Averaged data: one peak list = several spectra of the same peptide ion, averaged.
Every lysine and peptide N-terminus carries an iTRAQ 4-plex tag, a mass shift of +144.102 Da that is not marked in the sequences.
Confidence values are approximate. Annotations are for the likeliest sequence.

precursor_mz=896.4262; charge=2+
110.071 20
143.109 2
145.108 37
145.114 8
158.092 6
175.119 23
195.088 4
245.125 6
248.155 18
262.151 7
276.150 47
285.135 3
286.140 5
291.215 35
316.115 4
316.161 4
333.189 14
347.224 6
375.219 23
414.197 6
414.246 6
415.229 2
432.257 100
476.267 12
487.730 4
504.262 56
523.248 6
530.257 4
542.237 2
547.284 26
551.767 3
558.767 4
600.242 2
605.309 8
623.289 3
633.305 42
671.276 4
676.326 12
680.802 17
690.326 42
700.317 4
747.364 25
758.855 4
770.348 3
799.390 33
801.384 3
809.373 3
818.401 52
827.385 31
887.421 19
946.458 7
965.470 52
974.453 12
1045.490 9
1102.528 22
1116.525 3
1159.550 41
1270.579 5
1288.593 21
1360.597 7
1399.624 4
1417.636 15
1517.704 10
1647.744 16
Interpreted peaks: immonium H (110.071) | tag ion (145.108) | y1-NH3+ (158.092) | y1+ (175.119) | internal GH (195.088) | y2-NH3+ (245.125) | a1+ (248.155) | y2+ (262.151) | b1+ (276.150) | internal HF (285.135) | internal DVA (286.140) | internal EEG (316.115) | y3-NH3+ (316.161) | y3+ (333.189) | a2+ (347.224) | b2+ (375.219) | y4-H2O+ (414.246) | y4-NH3+ (415.229) | y4+ (432.257) | a3+ (476.267) | b7++ (487.730) | b3+ (504.262) | b8++ (523.248) | y5-NH3+ (530.257) | y5+ (547.284) | y10++ (551.767) | b9++ (558.767) | a4+ (605.309) | b10++ (623.289) | b4+ (633.305) | y6+ (676.326) | b11++ (680.802) | b5+ (690.326) | y13-H2O++ (700.317) | y7+ (747.364) | y14++ (758.855) | a6+ (799.390) | b14++ (809.373) | y8+ (818.401) | b6+ (827.385) | p-H2O++ (887.421) | a7+ (946.458) | y9+ (965.470) | b7+ (974.453) | b8+ (1045.490) | y10+ (1102.528) | b9+ (1116.525) | y11+ (1159.550) | y12-H2O+ (1270.579) | y12+ (1288.593) | b11+ (1360.597) | y13-H2O+ (1399.624) | y13+ (1417.636)
Possible sequences:
* MVEEGHFAAEDVASR: 0.99
Modified residues: only the fixed ones
Residues whose order the peaks leave open: none

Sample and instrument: Sample from Plasmodium falciparum. Acquired with HCD fragmentation.